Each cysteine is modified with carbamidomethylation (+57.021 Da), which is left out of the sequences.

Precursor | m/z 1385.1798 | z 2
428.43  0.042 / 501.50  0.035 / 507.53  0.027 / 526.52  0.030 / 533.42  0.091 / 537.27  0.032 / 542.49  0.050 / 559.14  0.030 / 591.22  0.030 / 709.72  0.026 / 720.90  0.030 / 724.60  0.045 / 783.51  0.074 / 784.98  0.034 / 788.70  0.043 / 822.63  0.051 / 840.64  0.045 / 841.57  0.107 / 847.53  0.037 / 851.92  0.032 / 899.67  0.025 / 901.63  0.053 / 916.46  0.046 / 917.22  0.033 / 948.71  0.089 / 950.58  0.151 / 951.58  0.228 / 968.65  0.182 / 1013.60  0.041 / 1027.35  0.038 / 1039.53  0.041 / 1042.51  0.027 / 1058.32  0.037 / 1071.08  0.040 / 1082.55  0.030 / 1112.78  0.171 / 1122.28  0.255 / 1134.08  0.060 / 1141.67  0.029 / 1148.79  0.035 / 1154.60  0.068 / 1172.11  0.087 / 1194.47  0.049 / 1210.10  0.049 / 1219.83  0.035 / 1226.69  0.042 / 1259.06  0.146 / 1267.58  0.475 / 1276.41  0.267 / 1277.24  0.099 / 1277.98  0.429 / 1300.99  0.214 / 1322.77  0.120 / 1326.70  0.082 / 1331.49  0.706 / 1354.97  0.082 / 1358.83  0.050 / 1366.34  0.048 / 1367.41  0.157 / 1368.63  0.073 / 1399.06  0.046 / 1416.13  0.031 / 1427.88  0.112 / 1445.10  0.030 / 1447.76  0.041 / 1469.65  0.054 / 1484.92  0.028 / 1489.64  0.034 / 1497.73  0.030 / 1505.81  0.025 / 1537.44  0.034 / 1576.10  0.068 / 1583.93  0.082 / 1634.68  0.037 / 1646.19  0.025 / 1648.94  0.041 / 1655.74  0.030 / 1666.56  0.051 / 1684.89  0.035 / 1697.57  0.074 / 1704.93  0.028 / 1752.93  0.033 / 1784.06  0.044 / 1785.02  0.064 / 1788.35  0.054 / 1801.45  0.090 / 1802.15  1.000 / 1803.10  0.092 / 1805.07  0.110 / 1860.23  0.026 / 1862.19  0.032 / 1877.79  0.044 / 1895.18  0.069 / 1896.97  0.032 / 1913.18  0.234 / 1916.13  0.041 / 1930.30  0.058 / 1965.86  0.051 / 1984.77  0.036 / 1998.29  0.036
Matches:
#1 LNAEVQGQQPECDSTFQLLHVGVTV (0.99)
Molecular formula: C119H189N33O41S | Matched intensity: 47% | Cleavages seen: 13 of 24 | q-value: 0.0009 | Taxon: Homo sapiens | Neutral mass: 2768.345 Da
Assignments: 724.60 (y7); 1112.78 (y10); 1300.99 (y12); 1576.10 (y14); 788.70 (y14^2); 1704.93 (y15); 1802.15 (y16); 901.63 (y16^2); 1058.32 (y19^2); 1122.28 (y20^2); 428.43 (b4); 840.64 (b8); 968.65 (b9); 1354.97 (b12); 1805.07 (b16); 1276.41 (b23^2); 948.71 (y9-NH3); 1784.06 (y16-H2O); 1785.02 (y16-NH3); 1913.18 (y17-NH3); 822.63 (b8-H2O); 950.58 (b9-H2O); 951.58 (b9-NH3); 1916.13 (b17-NH3); 1267.58 (b23-H2O^2); 1326.70 (a12 or b24^2); 1803.10 (y16+i)

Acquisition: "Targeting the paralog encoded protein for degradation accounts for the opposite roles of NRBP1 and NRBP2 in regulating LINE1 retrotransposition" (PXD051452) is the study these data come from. organism=Homo sapiens. Enzyme used for proteolysis: trypsin. Fragment tolerance: 0.5 m/z.